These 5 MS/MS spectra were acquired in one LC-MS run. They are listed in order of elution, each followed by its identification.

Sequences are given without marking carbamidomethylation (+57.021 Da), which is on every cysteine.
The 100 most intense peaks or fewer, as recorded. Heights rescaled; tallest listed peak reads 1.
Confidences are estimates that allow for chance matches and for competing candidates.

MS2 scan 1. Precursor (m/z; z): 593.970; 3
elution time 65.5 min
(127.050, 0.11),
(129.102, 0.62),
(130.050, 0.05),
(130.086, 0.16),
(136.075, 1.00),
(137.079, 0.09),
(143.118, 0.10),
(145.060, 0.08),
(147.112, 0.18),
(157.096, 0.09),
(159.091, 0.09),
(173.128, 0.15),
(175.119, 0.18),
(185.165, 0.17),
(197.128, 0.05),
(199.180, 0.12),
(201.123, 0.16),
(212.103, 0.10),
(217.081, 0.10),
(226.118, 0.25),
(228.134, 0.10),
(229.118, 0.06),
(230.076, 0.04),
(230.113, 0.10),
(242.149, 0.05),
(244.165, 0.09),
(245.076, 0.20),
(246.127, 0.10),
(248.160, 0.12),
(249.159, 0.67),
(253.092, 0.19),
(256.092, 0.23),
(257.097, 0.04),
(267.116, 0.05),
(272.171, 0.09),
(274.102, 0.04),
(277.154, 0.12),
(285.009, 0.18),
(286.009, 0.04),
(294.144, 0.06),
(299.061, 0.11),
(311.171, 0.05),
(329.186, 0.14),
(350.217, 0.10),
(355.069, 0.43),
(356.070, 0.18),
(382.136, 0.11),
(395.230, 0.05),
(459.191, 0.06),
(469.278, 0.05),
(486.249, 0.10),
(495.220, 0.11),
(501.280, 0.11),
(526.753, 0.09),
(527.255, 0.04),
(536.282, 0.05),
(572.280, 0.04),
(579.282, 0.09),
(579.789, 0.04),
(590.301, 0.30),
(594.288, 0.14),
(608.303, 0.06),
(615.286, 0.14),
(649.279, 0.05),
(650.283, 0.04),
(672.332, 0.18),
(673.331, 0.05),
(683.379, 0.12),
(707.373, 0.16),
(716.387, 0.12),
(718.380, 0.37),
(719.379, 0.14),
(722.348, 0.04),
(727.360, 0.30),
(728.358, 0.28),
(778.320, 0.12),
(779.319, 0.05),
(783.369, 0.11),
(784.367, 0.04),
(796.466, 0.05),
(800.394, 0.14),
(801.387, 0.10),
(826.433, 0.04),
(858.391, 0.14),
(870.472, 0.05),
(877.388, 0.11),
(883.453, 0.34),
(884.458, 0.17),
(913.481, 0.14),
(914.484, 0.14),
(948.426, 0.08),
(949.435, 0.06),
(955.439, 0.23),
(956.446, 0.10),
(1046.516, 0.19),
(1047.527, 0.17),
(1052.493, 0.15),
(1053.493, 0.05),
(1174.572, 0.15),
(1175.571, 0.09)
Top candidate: YLQTVQYGVHGNFPR as its M+1 isotope, strong, 90%
Mods: none
What each peak is: 175.12 is y1, 272.17 is y2, 590.30 is y5, 727.36 is y6, 826.43 is y7, 883.45 is y8, 1046.52 is y9, 1174.57 is y10, 277.15 is b2, 579.28 is y10-NH3++, 249.16 is a2, 136.08 is immonium Y, 137.08 is immonium Y isotope, 579.79 is y10-NH3++ isotope, 728.36 is y6 isotope, 884.46 is y8 isotope, 1047.53 is y9 isotope, 1175.57 is y10 isotope

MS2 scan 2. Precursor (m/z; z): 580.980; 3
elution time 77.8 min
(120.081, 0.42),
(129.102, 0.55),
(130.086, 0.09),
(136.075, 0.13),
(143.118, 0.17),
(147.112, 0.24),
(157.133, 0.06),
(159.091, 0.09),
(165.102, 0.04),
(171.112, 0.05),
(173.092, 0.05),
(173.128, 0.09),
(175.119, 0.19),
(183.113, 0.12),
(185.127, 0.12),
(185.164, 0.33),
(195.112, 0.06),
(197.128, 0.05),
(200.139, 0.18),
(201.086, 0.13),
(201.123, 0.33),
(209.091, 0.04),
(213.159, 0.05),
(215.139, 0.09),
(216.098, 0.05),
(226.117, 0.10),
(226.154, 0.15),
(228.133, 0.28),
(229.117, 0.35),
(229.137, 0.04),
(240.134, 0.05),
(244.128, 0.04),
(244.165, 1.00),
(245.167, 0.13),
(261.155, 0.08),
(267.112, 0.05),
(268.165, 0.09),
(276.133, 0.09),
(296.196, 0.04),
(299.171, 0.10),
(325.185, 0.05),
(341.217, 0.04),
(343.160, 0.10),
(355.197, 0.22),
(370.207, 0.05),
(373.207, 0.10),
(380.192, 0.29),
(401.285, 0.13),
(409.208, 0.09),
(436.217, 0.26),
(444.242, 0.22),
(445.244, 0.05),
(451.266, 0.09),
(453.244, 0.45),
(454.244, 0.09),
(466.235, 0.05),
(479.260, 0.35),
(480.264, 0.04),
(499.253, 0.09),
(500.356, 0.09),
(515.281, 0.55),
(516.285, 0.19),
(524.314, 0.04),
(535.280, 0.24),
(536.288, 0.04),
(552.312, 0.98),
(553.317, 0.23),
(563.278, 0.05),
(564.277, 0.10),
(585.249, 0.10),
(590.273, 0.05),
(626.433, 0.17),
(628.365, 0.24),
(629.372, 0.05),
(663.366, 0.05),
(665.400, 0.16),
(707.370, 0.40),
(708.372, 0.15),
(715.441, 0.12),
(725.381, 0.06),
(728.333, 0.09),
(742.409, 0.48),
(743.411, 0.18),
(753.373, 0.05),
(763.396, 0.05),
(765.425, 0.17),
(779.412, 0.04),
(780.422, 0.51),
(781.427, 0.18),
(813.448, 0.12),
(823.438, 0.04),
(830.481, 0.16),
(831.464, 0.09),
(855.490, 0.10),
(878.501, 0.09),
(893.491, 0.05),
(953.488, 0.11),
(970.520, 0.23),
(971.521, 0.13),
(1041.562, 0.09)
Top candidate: [Acetyl]-MIASQVVDINLAAEPK, very strong, 99%
Mods: acetylation on the N-terminus
What each peak is: 147.11 is y1, 244.17 is y2, 373.21 is y3, 444.24 is y4, 515.28 is y5, 628.37 is y6, 742.41 is y7, 855.49 is y8, 970.52 is y9, 129.10 is y1-H2O, 130.09 is y1-NH3, 226.15 is y2-H2O, 355.20 is y3-H2O, 725.38 is y7-NH3, 953.49 is y9-NH3, 299.17 is int NLA, 341.22 is int INL, 343.16 is int DIN, 370.21 is int NLAA, 245.17 is y2 isotope, 445.24 is y4 isotope, 516.29 is y5 isotope, 629.37 is y6 isotope, 743.41 is y7 isotope, 971.52 is y9 isotope

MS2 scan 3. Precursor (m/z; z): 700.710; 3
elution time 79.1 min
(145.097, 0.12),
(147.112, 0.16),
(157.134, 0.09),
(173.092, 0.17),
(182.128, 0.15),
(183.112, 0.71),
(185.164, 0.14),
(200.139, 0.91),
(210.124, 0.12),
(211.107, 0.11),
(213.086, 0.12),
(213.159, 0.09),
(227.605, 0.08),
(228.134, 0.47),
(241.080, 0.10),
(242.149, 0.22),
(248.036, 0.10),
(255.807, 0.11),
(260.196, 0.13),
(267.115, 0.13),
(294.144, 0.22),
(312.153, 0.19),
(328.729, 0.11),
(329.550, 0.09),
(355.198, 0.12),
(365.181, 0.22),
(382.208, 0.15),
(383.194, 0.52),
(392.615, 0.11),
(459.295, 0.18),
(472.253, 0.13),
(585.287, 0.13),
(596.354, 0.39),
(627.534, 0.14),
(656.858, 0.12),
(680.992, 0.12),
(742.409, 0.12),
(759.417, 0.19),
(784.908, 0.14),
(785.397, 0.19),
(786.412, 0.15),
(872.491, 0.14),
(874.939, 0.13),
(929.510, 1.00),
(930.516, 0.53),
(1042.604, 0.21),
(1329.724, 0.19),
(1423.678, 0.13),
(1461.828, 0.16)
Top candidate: QVTALQEEGTLGLYHAQLK as its M+1 isotope, strong, 90%
Mods: none
What each peak is: 147.11 is y1, 260.20 is y2, 459.30 is y4, 596.35 is y5, 759.42 is y6, 872.49 is y7, 929.51 is y8, 1042.60 is y9, 1329.72 is y12, 228.13 is b2, 656.86 is y12-NH3++, 784.91 is y14-H2O++, 785.40 is y14-NH3++, 210.12 is b2-H2O, 211.11 is b2-NH3, 312.15 is b3-NH3, 382.21 is b4-H2O, 383.19 is b4-NH3, 200.14 is a2, 145.10 is int TA-CO, 173.09 is int TA, 242.15 is int LQ, 930.52 is y8 isotope

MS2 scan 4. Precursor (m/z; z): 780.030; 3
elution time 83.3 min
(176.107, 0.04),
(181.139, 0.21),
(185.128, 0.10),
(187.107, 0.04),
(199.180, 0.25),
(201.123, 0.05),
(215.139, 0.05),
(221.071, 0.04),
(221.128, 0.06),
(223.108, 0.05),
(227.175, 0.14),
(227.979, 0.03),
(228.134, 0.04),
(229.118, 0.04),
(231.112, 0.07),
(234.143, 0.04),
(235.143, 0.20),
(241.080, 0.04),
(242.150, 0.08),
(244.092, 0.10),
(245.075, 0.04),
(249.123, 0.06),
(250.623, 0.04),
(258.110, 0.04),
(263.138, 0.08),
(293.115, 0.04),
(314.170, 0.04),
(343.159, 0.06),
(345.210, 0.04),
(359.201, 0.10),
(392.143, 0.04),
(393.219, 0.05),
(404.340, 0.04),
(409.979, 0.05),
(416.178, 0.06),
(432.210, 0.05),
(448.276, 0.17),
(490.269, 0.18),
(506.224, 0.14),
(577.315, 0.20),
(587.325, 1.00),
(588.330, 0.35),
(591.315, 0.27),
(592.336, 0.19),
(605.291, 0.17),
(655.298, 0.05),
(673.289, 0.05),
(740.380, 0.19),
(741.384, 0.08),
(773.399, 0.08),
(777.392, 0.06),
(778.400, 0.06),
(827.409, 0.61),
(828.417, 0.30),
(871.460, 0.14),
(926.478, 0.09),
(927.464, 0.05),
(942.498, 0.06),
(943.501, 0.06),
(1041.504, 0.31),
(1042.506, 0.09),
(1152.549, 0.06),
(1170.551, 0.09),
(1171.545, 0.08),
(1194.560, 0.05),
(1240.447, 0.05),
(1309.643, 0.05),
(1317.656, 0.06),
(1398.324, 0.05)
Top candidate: VYDQVGTQEFEDVSYESTLK as its M+1 isotope, strong, 90%
Mods: none
What each peak is: 448.28 is y4, 577.32 is y5, 740.38 is y6, 827.41 is y7, 926.48 is y8, 1041.50 is y9, 1170.55 is y10, 263.14 is b2, 506.22 is b4, 605.29 is b5, 1152.55 is y10-H2O, 235.14 is a2, 343.16 is int DQV, 392.14 is int FED, 416.18 is int GTQE, 741.38 is y6 isotope, 828.42 is y7 isotope, 1042.51 is y9 isotope, 1171.55 is y10 isotope

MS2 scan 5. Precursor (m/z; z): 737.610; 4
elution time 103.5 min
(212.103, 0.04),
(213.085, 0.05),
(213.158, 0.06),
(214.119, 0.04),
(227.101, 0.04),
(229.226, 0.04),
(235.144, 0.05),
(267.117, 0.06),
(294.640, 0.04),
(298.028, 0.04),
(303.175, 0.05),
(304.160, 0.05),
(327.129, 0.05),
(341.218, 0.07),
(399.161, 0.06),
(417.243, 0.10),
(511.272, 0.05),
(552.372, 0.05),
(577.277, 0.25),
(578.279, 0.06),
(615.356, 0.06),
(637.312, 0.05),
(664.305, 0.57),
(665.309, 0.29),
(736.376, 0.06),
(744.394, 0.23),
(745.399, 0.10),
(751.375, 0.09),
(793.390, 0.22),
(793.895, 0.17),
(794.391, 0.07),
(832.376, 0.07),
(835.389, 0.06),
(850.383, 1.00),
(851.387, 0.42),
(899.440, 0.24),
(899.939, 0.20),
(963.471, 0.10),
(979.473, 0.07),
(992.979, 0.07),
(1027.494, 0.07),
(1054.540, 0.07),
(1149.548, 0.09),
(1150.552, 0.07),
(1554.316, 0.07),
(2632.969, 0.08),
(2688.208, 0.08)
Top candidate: VLQAQECGHLHVVNPDWLWSCLER as its M+1 isotope, strong, 90%
Mods: only the fixed ones
What each peak is: 304.16 is y2, 417.24 is y3, 577.28 is y4, 664.31 is y5, 850.38 is y6, 963.47 is y7, 1149.55 is y8, 213.16 is b2, 341.22 is b3, 637.31 is b11++, 793.39 is b14++, 899.44 is b16++, 832.38 is y6-H2O, 212.10 is int NP, 213.09 is int PD, 214.12 is int VN, 327.13 is int NPD, 578.28 is y4 isotope, 665.31 is y5 isotope, 793.90 is b14++ isotope, 794.39 is b14++ 2nd isotope, 851.39 is y6 isotope, 899.94 is b16++ isotope, 1150.55 is y8 isotope

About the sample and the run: The sample was taken from Homo sapiens. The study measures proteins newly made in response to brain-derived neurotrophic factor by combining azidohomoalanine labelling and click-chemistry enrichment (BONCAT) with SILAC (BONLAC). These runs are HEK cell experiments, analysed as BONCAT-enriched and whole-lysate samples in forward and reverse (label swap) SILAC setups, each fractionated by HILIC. Experimental condition: material: cultured cells; fraction: HILIC fraction 11. Enzyme: trypsin. Fragmentation type: HCD.